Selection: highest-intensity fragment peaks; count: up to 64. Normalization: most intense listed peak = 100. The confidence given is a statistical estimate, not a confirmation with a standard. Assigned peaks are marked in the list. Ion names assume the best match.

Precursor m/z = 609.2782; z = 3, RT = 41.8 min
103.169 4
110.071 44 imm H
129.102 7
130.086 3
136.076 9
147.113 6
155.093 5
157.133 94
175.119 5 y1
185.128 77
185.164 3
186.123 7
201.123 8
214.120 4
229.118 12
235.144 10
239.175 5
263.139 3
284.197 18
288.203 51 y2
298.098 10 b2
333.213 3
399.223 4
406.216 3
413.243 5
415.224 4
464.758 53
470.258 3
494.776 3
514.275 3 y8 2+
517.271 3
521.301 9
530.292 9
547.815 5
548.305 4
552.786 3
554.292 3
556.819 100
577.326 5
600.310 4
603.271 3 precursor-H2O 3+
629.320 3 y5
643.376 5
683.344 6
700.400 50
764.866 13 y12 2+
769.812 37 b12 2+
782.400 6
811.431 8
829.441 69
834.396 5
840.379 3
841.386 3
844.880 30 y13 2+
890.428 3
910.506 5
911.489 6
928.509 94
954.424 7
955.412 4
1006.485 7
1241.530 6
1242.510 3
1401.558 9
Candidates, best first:
1. HC[+57.0215]EENEIERPEDLR, probability 0.90
Modifications: carbamidomethylation on C2
Molecular formula: C73H116N24O29S
Intensity explained: 20%
Cleavages seen: 6 of 13
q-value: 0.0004
Precursor neutral mass: 1824.813 Da
Order not shown by the fragments: E3-E6, I7-R9, P10-D12

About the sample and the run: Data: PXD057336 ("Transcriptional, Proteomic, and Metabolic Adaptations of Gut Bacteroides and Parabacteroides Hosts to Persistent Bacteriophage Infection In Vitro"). The protease used was trypsin. Instrument: Orbitrap Exploris 480, HCD.